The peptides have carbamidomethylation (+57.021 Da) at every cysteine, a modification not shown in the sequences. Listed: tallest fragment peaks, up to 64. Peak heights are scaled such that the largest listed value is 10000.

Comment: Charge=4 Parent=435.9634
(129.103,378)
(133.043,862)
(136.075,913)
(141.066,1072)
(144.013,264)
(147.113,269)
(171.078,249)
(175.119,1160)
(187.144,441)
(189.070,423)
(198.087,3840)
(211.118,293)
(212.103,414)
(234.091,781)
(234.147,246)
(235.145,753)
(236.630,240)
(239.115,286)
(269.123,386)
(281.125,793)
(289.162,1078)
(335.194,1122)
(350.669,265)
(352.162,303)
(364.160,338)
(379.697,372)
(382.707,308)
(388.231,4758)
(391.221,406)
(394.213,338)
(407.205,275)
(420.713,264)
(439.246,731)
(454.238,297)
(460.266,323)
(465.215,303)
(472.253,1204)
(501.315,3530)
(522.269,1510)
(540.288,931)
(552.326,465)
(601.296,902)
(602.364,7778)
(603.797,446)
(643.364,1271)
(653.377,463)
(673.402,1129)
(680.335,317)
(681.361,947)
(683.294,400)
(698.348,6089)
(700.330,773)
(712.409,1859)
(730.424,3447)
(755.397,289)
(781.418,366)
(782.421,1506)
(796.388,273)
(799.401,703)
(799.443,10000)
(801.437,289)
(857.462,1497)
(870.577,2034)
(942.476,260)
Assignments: 147.11 [y1], 234.15 [y2], 335.19 [y3], 472.25 [y4], 236.63 [y4++], 601.30 [y5], 698.35 [y6], 799.40 [y7], 700.33 [b6], 350.67 [b6++], 407.21 [b7++], 129.10 [y1-H2O], 454.24 [y4-H2O], 680.34 [y6-H2O], 683.29 [b6-NH3], 796.39 [b7-NH3], 133.04 [a1], 234.09 [a2]
Candidates:
1. CTARPNLETPEHTSK, probability 0.99
Modified residues: only the fixed ones; Theoretical neutral mass: 1739.8261 Da; Explained intensity: 20%; Backbone bonds with an ion: 9 of 14; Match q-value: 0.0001; Protein: Protein PBDC1 (LOC113505832, A0A7E5WVB2); Protein positions: 146-160; Species: Trichoplusia ni

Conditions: Species in the dataset: Spodoptera frugiperda and Trichoplusia ni. The sample: strain: High Five; material: cells; extract: tryptic peptides, high pH reversed-phase prefractionated; method: MaxQuant Andromeda peak list, HCD FTMS. Protein cleavage by trypsin. Peaks come from MaxQuant's processed lists, in which most multiply charged fragments are given as 1+.